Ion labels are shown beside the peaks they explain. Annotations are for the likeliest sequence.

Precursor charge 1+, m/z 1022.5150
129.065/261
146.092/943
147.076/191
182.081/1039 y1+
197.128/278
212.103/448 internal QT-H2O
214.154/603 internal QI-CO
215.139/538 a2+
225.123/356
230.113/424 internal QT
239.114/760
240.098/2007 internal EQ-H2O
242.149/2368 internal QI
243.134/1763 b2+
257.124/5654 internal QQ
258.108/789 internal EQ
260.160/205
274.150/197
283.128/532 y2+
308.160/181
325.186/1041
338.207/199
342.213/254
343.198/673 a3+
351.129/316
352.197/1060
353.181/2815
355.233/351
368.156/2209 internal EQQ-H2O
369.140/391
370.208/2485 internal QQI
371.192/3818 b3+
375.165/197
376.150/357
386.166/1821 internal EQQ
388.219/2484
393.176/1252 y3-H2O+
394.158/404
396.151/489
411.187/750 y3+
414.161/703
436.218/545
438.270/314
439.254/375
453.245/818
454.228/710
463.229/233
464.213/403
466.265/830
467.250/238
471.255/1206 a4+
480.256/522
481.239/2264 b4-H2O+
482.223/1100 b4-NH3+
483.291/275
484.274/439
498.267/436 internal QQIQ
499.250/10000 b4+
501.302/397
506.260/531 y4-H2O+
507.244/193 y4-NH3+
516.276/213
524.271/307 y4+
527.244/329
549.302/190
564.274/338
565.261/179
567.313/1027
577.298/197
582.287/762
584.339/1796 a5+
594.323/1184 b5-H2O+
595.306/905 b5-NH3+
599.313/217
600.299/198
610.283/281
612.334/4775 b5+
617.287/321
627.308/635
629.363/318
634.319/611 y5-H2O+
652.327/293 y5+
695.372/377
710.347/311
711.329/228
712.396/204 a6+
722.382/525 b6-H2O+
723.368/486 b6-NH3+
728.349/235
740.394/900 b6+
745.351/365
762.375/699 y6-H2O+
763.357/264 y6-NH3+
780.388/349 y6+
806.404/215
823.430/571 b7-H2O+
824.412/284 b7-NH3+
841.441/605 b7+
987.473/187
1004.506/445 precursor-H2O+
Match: IEQQIQTY (confident, 99%)
Formula: C45H71N11O16
Theoretical neutral mass: 1021.5080 Da
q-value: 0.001
From protein: Exocyst complex component 7 (EXOC7, Q9UPT5)
Residues: 612-619
Observed mass: 1021.508 Da
Order taken from the database: I1-E2

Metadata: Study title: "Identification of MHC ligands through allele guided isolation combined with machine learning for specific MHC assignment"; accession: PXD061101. Sampled organism(s): Homo sapiens. Peptides analyzed as is, no protease digest. Instrument: Q Exactive, HCD.